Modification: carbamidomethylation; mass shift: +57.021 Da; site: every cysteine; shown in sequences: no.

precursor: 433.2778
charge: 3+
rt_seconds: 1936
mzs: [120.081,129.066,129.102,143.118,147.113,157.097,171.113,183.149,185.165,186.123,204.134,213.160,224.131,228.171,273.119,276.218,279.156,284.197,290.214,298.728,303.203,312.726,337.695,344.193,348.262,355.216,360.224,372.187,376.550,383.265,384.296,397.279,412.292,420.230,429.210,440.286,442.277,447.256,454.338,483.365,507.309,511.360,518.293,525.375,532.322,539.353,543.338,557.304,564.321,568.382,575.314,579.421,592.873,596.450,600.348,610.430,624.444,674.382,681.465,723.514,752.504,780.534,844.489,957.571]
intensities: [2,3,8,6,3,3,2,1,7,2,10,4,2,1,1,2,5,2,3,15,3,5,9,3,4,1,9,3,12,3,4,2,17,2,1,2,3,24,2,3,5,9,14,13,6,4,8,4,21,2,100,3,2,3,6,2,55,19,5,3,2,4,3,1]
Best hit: LVKIAVVGASGVGK (firm, 99%)
Chemical formula: C59H108N16O16
Calculated monoisotopic mass: 1296.8129 Da
Precursor error: -1.0 ppm
Residues the ladder does not order: none
Peaks accounted for: 147.113 = y1+, 204.134 = y2+, 303.203 = y3+, 360.224 = y4+, 447.256 = y5+, 224.131 = y5++, 518.293 = y6+, 575.314 = y7+, 674.382 = y8+, 337.695 = y8++, 844.489 = y10+, 957.571 = y11+, 543.338 = y12++, 592.873 = y13++, 213.160 = b2+, 454.338 = b4+, 525.375 = b5+, 624.444 = b6+, 312.726 = b6++, 723.514 = b7+, 780.534 = b8+, 129.102 = y1-H2O+, 186.123 = y2-H2O+, 557.304 = y7-H2O+, 279.156 = y7-H2O++, 185.165 = a2+, 596.450 = a6+, 129.066 = int GA, 143.118 = int AV-CO, 157.097 = int VG, 171.113 = int AV, 228.171 = int VK, 273.119 = int GASG, 284.197 = int IAV, 383.265 = int IAVV, 412.292 = int VKIA

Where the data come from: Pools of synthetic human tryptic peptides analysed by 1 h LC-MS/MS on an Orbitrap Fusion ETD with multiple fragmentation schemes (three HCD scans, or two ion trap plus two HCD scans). Sample conditions: run type: standard. Method used for fragmentation: HCD. The sample consists of synthetic peptides.